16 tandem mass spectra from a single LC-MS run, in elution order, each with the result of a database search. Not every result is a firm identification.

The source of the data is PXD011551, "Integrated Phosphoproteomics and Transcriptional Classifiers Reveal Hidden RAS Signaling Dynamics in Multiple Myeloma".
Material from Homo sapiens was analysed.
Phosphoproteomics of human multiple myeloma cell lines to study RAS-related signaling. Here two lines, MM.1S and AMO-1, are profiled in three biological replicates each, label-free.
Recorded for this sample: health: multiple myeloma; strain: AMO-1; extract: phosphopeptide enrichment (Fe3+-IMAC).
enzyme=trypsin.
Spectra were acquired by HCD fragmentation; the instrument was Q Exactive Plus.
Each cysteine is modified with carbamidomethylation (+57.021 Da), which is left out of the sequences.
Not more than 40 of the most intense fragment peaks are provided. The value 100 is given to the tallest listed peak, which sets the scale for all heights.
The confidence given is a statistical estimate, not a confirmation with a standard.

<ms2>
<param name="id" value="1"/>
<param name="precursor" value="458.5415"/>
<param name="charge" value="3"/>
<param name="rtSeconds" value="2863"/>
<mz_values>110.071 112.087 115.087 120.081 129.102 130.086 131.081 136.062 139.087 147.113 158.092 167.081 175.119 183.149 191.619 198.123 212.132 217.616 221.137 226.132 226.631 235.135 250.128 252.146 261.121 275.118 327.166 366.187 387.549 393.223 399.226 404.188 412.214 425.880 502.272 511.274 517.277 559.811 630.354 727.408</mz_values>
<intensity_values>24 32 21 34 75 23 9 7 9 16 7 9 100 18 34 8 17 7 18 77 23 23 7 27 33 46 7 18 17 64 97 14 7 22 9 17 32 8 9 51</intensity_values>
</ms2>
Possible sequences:
1. RS[+79.9663]RS[+79.9663]PLLNDR - almost certain
Explained peaks: [(175.119, "y1+"), (404.188, "y3+"), (517.277, "y4+"), (630.354, "y5+"), (727.408, "y6+"), (158.092, "y1-NH3+"), (226.132, "b2-H3PO4+"), (191.619, "b3-H3PO4++"), (275.118, "b4-H3PO4++"), (425.880, "precursor-H3PO4+++"), (112.087, "imm. R-NH3")]

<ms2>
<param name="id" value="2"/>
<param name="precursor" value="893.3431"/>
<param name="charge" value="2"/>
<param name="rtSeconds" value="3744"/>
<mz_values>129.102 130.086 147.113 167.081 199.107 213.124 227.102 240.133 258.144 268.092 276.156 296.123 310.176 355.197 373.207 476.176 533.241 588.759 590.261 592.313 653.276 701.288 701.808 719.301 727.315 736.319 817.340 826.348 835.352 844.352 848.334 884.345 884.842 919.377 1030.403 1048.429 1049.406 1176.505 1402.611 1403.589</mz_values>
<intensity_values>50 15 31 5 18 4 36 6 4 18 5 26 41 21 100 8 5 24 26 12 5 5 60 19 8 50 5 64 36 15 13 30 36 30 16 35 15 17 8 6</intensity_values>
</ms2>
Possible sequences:
1. ESS[+79.9663]PEKEAEEGCPEK - highly likely
Explained peaks: [(147.113, "y1+"), (276.156, "y2+"), (373.207, "y3+"), (533.241, "y4+"), (590.261, "y5+"), (719.301, "y6+"), (848.334, "y7+"), (919.377, "y8+"), (1048.429, "y9+"), (1176.505, "y10+"), (588.759, "y10++"), (653.276, "y11++"), (1402.611, "y12+"), (701.808, "y12++"), (129.102, "y1-H2O+"), (130.086, "y1-NH3+"), (258.144, "y2-H2O+"), (355.197, "y3-H2O+"), (701.288, "y6-H2O+"), (1030.403, "y9-H2O+"), (736.319, "y13-H3PO4++"), (844.352, "precursor-H3PO4++"), (884.345, "precursor-H2O++"), (884.842, "precursor-NH3++"), (199.107, "int(PE-CO)"), (227.102, "int(PE)")]

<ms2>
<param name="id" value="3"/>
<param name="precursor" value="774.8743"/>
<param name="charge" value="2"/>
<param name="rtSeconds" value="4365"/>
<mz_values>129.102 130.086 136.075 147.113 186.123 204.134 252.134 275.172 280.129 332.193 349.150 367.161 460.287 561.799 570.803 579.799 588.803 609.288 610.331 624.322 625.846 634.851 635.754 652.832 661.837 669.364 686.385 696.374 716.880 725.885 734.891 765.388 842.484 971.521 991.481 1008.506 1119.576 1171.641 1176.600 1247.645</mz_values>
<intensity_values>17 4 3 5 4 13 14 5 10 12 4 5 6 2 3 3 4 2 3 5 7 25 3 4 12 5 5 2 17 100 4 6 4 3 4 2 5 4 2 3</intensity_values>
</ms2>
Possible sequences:
1. [+42.0106]-AS[+79.9663]PSLERPEKGAGK - almost certain
Explained peaks: [(147.113, "y1+"), (204.134, "y2+"), (275.172, "y3+"), (332.193, "y4+"), (460.287, "y5+"), (686.385, "y7+"), (842.484, "y8+"), (971.521, "y9+"), (1171.641, "y11+"), (634.851, "y12++"), (129.102, "y1-H2O+"), (130.086, "y1-NH3+"), (186.123, "y2-H2O+"), (625.846, "y12-H2O++"), (280.129, "b3-H3PO4+"), (367.161, "b4-H3PO4+"), (765.388, "b7-H3PO4+"), (991.481, "b9-H3PO4+"), (1119.576, "b10-H3PO4+"), (1176.600, "b11-H3PO4+"), (588.803, "b11-H3PO4++"), (1247.645, "b12-H3PO4+"), (624.322, "b12-H3PO4++"), (652.832, "b13-H3PO4++"), (725.885, "precursor-H3PO4++")]

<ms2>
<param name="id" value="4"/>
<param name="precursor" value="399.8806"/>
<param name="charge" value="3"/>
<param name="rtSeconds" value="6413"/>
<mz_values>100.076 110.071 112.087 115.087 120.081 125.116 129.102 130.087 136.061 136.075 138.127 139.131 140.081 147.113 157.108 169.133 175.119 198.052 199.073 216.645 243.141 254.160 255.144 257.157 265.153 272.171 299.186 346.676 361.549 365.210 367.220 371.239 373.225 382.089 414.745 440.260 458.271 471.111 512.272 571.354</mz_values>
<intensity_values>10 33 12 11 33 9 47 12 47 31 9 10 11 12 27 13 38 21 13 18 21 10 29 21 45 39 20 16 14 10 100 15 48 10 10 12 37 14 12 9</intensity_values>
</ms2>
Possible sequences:
1. RRFS[+79.9663]LSVPR - almost certain
Explained peaks: [(175.119, "y1+"), (272.171, "y2+"), (371.239, "y3+"), (458.271, "y4+"), (571.354, "y5+"), (157.108, "b2++"), (254.160, "y2-H2O+"), (255.144, "y2-NH3+"), (440.260, "y4-H2O+"), (265.153, "b4-H3PO4++"), (365.210, "b6-H3PO4++"), (414.745, "b7-H3PO4++"), (367.220, "precursor-H3PO4+++"), (112.087, "imm. R-NH3"), (120.081, "imm. F")]

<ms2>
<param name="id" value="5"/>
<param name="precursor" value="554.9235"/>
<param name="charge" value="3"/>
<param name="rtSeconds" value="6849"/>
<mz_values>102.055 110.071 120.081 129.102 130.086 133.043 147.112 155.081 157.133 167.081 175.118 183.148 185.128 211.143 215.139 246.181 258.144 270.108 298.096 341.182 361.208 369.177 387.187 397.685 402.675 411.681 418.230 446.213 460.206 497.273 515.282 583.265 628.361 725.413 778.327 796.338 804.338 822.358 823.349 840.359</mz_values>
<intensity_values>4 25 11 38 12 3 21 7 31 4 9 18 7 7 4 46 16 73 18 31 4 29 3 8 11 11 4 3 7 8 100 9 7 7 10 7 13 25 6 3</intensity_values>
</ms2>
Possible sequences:
1. ALCHTTSS[+79.9663]PLPGDVK - about even
2. ALCHTTS[+79.9663]SPLPGDVK - less likely
3. ALCHTT[+79.9663]SSPLPGDVK - less likely
Explained peaks (best match): [(147.112, "y1+"), (246.181, "y2+"), (361.208, "y3+"), (418.230, "y4+"), (515.282, "y5+"), (258.144, "y5++"), (628.361, "y6+"), (725.413, "y7+"), (185.128, "b2+"), (583.265, "b5+"), (129.102, "y1-H2O+"), (130.086, "y1-NH3+"), (497.273, "y5-H2O+"), (840.359, "b8-H3PO4+"), (157.133, "a2+"), (155.081, "int(PG)"), (183.148, "int(PL-CO)"), (211.143, "int(PL)"), (270.108, "int(PGD)"), (298.096, "int(CH)"), (369.177, "int(PGDV)"), (110.071, "imm. H"), (133.043, "imm. C(cam)")]

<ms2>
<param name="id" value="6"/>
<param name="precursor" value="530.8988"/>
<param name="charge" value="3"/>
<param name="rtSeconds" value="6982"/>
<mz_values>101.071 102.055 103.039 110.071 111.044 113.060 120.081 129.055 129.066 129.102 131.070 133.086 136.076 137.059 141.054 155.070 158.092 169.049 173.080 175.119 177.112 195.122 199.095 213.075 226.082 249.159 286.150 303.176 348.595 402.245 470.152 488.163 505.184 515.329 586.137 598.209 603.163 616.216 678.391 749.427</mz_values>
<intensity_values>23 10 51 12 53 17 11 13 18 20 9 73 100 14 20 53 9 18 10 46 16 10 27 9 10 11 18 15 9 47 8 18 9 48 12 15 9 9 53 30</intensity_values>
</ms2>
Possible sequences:
1. TSDS[+79.9663]DQQAYLVQR - about even
2. TS[+79.9663]DSDQQAYLVQR - about even
3. T[+79.9663]SDSDQQAYLVQR - less likely
Explained peaks (best match): [(175.119, "y1+"), (303.176, "y2+"), (402.245, "y3+"), (515.329, "y4+"), (678.391, "y5+"), (749.427, "y6+"), (586.137, "b5+"), (158.092, "y1-NH3+"), (286.150, "y2-NH3+"), (488.163, "b5-H3PO4+"), (616.216, "b6-H3PO4+"), (101.071, "imm. Q"), (136.076, "imm. Y")]

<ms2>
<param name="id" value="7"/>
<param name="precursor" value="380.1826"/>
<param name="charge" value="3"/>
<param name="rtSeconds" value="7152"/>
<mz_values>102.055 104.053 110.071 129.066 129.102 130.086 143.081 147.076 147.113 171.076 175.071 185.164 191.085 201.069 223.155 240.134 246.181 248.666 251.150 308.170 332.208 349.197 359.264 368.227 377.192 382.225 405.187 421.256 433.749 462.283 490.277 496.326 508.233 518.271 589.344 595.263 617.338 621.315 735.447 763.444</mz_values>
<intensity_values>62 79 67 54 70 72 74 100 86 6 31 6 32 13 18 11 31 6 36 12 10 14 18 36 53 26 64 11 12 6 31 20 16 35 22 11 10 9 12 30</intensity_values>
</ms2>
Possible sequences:
1. SSMS[+79.9663]GLHLVK - almost certain
Explained peaks: [(147.113, "y1+"), (246.181, "y2+"), (359.264, "y3+"), (496.326, "y4+"), (248.666, "y4++"), (175.071, "b2+"), (129.102, "y1-H2O+"), (130.086, "y1-NH3+"), (735.447, "y7-H3PO4+"), (368.227, "y7-H3PO4++"), (433.749, "y8-H3PO4++"), (147.076, "a2+"), (223.155, "int(LH-CO)"), (251.150, "int(LH)"), (308.170, "int(GLH)"), (421.256, "int(GLHL)"), (104.053, "imm. M"), (110.071, "imm. H")]

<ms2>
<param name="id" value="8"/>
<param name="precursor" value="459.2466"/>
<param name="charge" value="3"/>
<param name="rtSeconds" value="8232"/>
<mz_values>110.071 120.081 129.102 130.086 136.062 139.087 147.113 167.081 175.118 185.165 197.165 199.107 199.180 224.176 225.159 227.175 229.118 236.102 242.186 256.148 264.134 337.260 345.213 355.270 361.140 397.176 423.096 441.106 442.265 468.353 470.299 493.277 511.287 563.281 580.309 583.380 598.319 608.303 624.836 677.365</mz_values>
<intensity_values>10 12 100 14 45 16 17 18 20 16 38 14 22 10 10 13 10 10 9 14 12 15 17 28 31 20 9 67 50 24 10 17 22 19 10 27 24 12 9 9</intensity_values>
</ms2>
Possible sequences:
1. KLLLDPSS[+79.9663]PPTK - highly likely
Explained peaks: [(147.113, "y1+"), (345.213, "y3+"), (442.265, "y4+"), (397.176, "y7++"), (242.186, "b2+"), (355.270, "b3+"), (468.353, "b4+"), (583.380, "b5+"), (129.102, "y1-H2O+"), (130.086, "y1-NH3+"), (511.287, "y5-H3PO4+"), (256.148, "y5-H3PO4++"), (598.319, "y6-H3PO4+"), (224.176, "b2-H2O+"), (225.159, "b2-NH3+"), (337.260, "b3-H2O+")]

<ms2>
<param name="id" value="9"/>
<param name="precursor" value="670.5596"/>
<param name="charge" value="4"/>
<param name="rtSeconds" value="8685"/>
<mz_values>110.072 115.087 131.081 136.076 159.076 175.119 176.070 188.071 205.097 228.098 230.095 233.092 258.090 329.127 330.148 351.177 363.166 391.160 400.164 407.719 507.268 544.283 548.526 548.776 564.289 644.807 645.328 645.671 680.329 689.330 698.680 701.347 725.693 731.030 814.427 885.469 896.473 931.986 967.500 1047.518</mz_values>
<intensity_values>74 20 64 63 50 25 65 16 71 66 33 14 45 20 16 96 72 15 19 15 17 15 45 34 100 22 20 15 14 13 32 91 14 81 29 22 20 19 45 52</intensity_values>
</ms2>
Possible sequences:
1. SAS[+79.9663]YPCAAPRPGAPETTALHGGFQR - highly likely
Explained peaks: [(175.119, "y1+"), (507.268, "y4+"), (564.289, "y5+"), (701.347, "y6+"), (351.177, "y6++"), (814.427, "y7+"), (407.719, "y7++"), (885.469, "y8+"), (544.283, "y10++"), (896.473, "y17++"), (931.986, "y18++"), (967.500, "y19++"), (1047.518, "y20++"), (698.680, "y20+++"), (731.030, "y21+++"), (159.076, "b2+"), (228.098, "b3-H3PO4+"), (391.160, "b4-H3PO4+"), (131.081, "a2+"), (205.097, "int(GF)"), (230.095, "int(PC-CO)"), (258.090, "int(PC)"), (329.127, "int(PCA)"), (400.164, "int(PCAA)"), (110.072, "imm. H"), (136.076, "imm. Y")]

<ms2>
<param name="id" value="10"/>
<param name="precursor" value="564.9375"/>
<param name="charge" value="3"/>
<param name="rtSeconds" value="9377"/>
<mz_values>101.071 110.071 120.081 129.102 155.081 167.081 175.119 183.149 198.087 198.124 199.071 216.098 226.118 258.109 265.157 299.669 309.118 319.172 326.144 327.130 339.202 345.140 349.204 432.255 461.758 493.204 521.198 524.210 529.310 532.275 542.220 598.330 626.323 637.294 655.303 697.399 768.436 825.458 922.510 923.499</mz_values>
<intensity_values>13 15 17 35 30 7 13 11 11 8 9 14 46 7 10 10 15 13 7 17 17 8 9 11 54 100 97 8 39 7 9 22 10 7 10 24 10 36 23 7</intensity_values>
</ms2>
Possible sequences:
1. QSQESLPGAVS[+79.9663]PLSGR - almost certain
Explained peaks: [(175.119, "y1+"), (319.172, "y3+"), (432.255, "y4+"), (529.310, "y5+"), (265.157, "y5++"), (216.098, "b2+"), (598.330, "y6-H3PO4+"), (299.669, "y6-H3PO4++"), (697.399, "y7-H3PO4+"), (349.204, "y7-H3PO4++"), (768.436, "y8-H3PO4+"), (825.458, "y9-H3PO4+"), (922.510, "y10-H3PO4+"), (461.758, "y10-H3PO4++"), (198.087, "b2-H2O+"), (199.071, "b2-NH3+"), (326.144, "b3-H2O+"), (327.130, "b3-NH3+"), (542.220, "b5-H2O+"), (655.303, "b6-H2O+"), (101.071, "a1+"), (532.275, "precursor-H3PO4+++"), (155.081, "int(PG)"), (226.118, "int(PGA)"), (258.109, "int(QE)"), (339.202, "int(LPGA)"), (345.140, "int(SQE)")]

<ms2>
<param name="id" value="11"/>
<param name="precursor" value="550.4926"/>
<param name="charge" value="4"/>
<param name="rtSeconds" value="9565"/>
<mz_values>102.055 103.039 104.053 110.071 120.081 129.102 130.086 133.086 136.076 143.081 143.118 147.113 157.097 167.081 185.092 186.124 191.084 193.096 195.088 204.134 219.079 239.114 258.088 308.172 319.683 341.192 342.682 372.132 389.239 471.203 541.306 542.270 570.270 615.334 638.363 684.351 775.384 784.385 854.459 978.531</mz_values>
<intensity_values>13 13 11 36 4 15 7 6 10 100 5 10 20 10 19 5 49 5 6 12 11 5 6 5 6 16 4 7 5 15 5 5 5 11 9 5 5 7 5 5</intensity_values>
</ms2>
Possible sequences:
1. SMPSMGYMTHTVS[+79.9663]APSLHGK - about even
2. SMPSMGYMTHT[+79.9663]VSAPSLHGK - less likely
Explained peaks (best match): [(147.113, "y1+"), (204.134, "y2+"), (341.192, "y3+"), (541.306, "y5+"), (638.363, "y6+"), (319.683, "y6++"), (219.079, "b2+"), (129.102, "y1-H2O+"), (130.086, "y1-NH3+"), (186.124, "y2-H2O+"), (978.531, "y10-H3PO4+"), (784.385, "y15-H3PO4++"), (191.084, "a2+"), (308.172, "int(LHG)"), (471.203, "int(MTHT)"), (104.053, "imm. M"), (110.071, "imm. H"), (136.076, "imm. Y")]

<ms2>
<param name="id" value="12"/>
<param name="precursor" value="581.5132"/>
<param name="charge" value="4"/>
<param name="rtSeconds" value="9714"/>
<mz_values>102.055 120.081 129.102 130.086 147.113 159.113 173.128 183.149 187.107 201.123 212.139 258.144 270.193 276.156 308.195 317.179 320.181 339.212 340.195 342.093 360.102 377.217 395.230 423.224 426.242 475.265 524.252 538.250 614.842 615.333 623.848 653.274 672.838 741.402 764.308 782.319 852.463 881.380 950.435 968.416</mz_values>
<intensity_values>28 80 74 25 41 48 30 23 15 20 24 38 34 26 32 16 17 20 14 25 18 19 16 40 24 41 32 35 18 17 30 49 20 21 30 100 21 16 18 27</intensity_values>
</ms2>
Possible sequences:
1. RLS[+79.9663]SAS[+79.9663]TGKPPLSVEDDFEK - about even
2. RLS[+79.9663]SAST[+79.9663]GKPPLSVEDDFEK - less likely
3. RLSS[+79.9663]AS[+79.9663]TGKPPLSVEDDFEK - less likely
4. RLSS[+79.9663]AST[+79.9663]GKPPLSVEDDFEK - less likely
Explained peaks (best match): [(147.113, "y1+"), (276.156, "y2+"), (423.224, "y3+"), (538.250, "y4+"), (653.274, "y5+"), (782.319, "y6+"), (881.380, "y7+"), (968.416, "y8+"), (270.193, "b2+"), (129.102, "y1-H2O+"), (130.086, "y1-NH3+"), (258.144, "y2-H2O+"), (764.308, "y6-H2O+"), (339.212, "b3-H3PO4+"), (426.242, "b4-H3PO4+"), (950.435, "b9-H3PO4+"), (524.252, "b10-H3PO4++"), (672.838, "b13-H3PO4++"), (159.113, "int(SV-CO)"), (173.128, "int(LS-CO)"), (187.107, "int(SV)"), (201.123, "int(LS)"), (308.195, "int(PPL)"), (342.093, "int(EDD-H2O)"), (360.102, "int(EDD)"), (395.230, "int(PPLS)"), (102.055, "imm. E"), (120.081, "imm. F")]

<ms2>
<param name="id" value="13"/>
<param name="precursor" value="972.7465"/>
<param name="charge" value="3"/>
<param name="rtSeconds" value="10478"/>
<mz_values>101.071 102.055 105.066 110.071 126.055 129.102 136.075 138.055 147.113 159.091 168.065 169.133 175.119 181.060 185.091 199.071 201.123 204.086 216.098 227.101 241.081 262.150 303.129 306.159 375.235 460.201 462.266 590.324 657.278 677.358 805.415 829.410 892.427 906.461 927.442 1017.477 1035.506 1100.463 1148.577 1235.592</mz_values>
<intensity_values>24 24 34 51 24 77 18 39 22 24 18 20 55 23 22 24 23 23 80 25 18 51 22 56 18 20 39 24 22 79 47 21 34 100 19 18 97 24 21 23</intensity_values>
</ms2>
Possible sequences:
1. SQSS[+79.9663]EGVSSLSSS[+79.9663]PSNSLETQSQSLSR - less likely
2. SQSSEGVSSLSSS[+79.9663]PS[+79.9663]NSLETQSQSLSR - less likely
3. SQSSEGVSSLSS[+79.9663]S[+79.9663]PSNSLETQSQSLSR - less likely
4. SQSSEGVSSLSSS[+79.9663]PSNS[+79.9663]LETQSQSLSR - less likely
Explained peaks (best match): [(175.119, "y1+"), (262.150, "y2+"), (375.235, "y3+"), (462.266, "y4+"), (590.324, "y5+"), (677.358, "y6+"), (805.415, "y7+"), (906.461, "y8+"), (1035.506, "y9+"), (216.098, "b2+"), (303.129, "b3+"), (199.071, "b2-NH3+"), (657.278, "b7-H3PO4+"), (185.091, "int(PS)"), (201.123, "int(SL)"), (101.071, "imm. Q"), (102.055, "imm. E")]

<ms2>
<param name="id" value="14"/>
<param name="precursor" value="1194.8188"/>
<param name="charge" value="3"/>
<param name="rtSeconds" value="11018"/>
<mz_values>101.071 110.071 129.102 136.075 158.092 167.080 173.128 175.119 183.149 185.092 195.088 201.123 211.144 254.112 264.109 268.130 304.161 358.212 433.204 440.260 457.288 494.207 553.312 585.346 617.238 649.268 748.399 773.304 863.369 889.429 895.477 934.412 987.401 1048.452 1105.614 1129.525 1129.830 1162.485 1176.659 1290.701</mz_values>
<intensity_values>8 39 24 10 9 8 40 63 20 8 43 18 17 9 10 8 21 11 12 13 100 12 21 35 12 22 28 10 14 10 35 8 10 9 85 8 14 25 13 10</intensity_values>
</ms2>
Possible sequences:
1. HGS[+79.9663]S[+79.9663]RSVVDMDLDDTDDGDDNAPLFYQPGKR - less likely
2. HGSS[+79.9663]RS[+79.9663]VVDMDLDDTDDGDDNAPLFYQPGKR - less likely
3. HGS[+79.9663]SRS[+79.9663]VVDMDLDDTDDGDDNAPLFYQPGKR - less likely
Explained peaks (best match): [(175.119, "y1+"), (457.288, "y4+"), (585.346, "y5+"), (895.477, "y7+"), (1105.614, "y9+"), (553.312, "y9++"), (1176.659, "y10+"), (1290.701, "y11+"), (195.088, "b2+"), (158.092, "y1-NH3+"), (440.260, "y4-NH3+"), (264.109, "b3-H3PO4+"), (773.304, "b7-H3PO4+"), (987.401, "b9-H3PO4+"), (494.207, "b9-H3PO4++"), (617.238, "b11-H3PO4++"), (183.149, "int(PL-CO)"), (211.144, "int(PL)"), (358.212, "int(PLF)"), (101.071, "imm. Q"), (110.071, "imm. H"), (136.075, "imm. Y")]

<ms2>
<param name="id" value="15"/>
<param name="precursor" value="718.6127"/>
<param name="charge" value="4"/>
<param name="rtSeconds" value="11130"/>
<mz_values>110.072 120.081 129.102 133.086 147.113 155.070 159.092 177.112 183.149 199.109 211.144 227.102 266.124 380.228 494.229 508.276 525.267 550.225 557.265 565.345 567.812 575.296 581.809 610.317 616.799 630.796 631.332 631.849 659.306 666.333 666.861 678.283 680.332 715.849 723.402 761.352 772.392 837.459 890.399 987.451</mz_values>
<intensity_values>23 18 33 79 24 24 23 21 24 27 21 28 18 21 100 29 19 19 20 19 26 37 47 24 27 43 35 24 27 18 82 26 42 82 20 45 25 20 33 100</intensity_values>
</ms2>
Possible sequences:
1. LPLTRS[+79.9663]HNNFVAILDLPEGEHQYK - more likely than not
2. LPLT[+79.9663]RSHNNFVAILDLPEGEHQYK - less likely
Explained peaks (best match): [(147.113, "y1+"), (575.296, "y4+"), (761.352, "y6+"), (890.399, "y7+"), (987.451, "y8+"), (494.229, "y8++"), (211.144, "b2+"), (557.265, "b9++"), (630.796, "b10++"), (680.332, "b11++"), (715.849, "b12++"), (772.392, "b13++"), (129.102, "y1-H2O+"), (508.276, "b9-H3PO4++"), (581.809, "b10-H3PO4++"), (666.861, "b12-H3PO4++"), (723.402, "b13-H3PO4++"), (837.459, "b15-H3PO4++"), (183.149, "a2+"), (199.109, "int(PE-CO)"), (227.102, "int(PE)"), (266.124, "int(HQ)"), (550.225, "int(PEGEH)"), (678.283, "int(PEGEHQ)"), (110.072, "imm. H"), (120.081, "imm. F")]

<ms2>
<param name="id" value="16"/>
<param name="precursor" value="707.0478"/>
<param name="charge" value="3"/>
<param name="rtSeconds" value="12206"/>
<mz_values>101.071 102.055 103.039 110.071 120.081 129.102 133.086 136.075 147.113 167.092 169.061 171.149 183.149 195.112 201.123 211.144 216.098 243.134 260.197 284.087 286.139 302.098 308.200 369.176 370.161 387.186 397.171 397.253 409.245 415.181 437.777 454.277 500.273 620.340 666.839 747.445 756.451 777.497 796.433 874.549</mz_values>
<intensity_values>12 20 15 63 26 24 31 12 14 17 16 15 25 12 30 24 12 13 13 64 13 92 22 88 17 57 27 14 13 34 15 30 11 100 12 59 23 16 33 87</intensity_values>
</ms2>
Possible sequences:
1. EGDIIPPLTGAT[+79.9663]PPLIGHLK - about even
2. EGDIIPPLT[+79.9663]GATPPLIGHLK - less likely
Explained peaks (best match): [(147.113, "y1+"), (260.197, "y2+"), (397.253, "y3+"), (454.277, "y4+"), (777.497, "y7+"), (874.549, "y8+"), (437.777, "y8++"), (796.433, "y15++"), (302.098, "b3+"), (415.181, "b4+"), (129.102, "y1-H2O+"), (747.445, "y15-H3PO4++"), (169.061, "b2-H2O+"), (284.087, "b3-H2O+"), (397.171, "b4-H2O+"), (102.055, "a1+"), (387.186, "a4+"), (183.149, "int(IP-CO)"), (195.112, "int(PP)"), (211.144, "int(IP)"), (286.139, "int(GDI)"), (409.245, "int(PPLT)"), (110.071, "imm. H")]